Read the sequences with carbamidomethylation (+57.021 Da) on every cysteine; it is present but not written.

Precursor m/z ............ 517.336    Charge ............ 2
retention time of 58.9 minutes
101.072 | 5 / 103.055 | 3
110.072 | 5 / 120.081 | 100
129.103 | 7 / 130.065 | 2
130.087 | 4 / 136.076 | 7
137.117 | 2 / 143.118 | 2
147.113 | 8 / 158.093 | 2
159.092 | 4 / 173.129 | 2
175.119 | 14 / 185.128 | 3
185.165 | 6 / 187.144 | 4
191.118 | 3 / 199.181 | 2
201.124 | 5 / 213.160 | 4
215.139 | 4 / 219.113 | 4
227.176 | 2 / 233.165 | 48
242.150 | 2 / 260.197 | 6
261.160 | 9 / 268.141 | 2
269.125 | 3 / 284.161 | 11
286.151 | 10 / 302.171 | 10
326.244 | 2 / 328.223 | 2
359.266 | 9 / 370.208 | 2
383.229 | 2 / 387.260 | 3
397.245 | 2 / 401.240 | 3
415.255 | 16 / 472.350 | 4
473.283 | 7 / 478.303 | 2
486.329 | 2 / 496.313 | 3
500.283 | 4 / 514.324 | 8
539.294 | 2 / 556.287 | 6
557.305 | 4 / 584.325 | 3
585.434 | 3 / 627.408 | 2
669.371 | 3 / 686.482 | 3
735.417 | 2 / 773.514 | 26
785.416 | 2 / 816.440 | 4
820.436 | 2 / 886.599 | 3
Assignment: FLSTLIVLK [almost certain]
Share of listed intensity explained: 69%; Protein: Coiled-coil domain-containing protein 138 (CCDC138, Q96M89); Organism: Homo sapiens; Measured neutral mass: 1032.657 Da; Order not shown by the fragments: none
What each peak is:
imm F	120.081
y1-H2O+	129.103
y1-NH3+	130.087
y1+	147.113
int LS-CO	173.129
int IV-CO	185.165
int TL-CO	187.144
int LI-CO	199.181
int LS	201.124
int IV	213.160
int TL	215.139
int LI	227.176
a2+	233.165
y2+	260.197
b2+	261.160
int LST-H2O	284.161
int LST	302.171
int LIV	326.244
int TLI	328.223
y3+	359.266
y7++	387.260
int LSTL	415.255
y4+	472.350
y5+	585.434
y6+	686.482
y7+	773.514
y8+	886.599

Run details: This sample is of Homo sapiens origin. Sample conditions: strain: HEK293; material: cells; method: SILAC labelling; fraction: 14. Proteins were proteolysed with trypsin. Spectra were acquired by HCD fragmentation.